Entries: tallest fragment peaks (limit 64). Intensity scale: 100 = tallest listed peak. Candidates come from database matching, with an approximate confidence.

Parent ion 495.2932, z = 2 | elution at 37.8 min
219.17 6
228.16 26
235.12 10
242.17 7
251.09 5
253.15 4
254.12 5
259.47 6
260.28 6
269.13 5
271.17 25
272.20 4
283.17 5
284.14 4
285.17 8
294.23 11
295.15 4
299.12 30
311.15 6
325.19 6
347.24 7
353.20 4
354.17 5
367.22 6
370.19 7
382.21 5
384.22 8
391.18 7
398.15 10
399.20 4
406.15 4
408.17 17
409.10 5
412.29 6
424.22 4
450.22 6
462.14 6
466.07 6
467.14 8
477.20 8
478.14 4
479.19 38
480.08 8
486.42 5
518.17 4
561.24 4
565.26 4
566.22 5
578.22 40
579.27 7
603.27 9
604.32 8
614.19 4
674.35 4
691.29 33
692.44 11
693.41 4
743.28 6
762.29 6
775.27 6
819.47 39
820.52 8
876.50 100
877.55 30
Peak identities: y2+ +FK (294.23) | y3+ +N (408.17) | y4+ +A (479.19) | y5+ +V (578.22) | y6+ +L (691.29) | y8+ +GA (819.47) | y9+ +G (876.50) | b3+ +IGG (228.16) | b4+ +A (299.12) | b5+ +L (412.29) | y3-NH3+ (391.18) | y4-NH3+ (462.14) | y5-NH3+ (561.24) | y6-NH3+ (674.35) | a4+ (271.17) | a5+ (384.22) | y3+ 13C (409.10) | y4+ 13C (480.08) | y5+ 13C (579.27) | y6+ 13C (692.44) | y8+ 13C (820.52) | y9+ 13C (877.55)
Possible sequences:
1. IGGALVANFK [confident, 99%]
Modified residues: none
Theoretical neutral mass: 988.5706 Da
Error: +1.3 ppm
Backbone bonds with an ion: 8 of 9
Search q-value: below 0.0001
Neutral mass: 988.572 Da

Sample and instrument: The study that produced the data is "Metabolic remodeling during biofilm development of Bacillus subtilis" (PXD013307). Material from Bacillus subtilis subsp. subtilis NCIB 3610 = ATCC 6051 = DSM 10 was analysed. Conditions of this sample: strain: NCIB 3610; material: pellicle biofilm cells; time: 32 h. Peptides were generated by digestion with trypsin. Precursor fragmentation: HCD. Fragment m/z values are accurate only to about 0.5.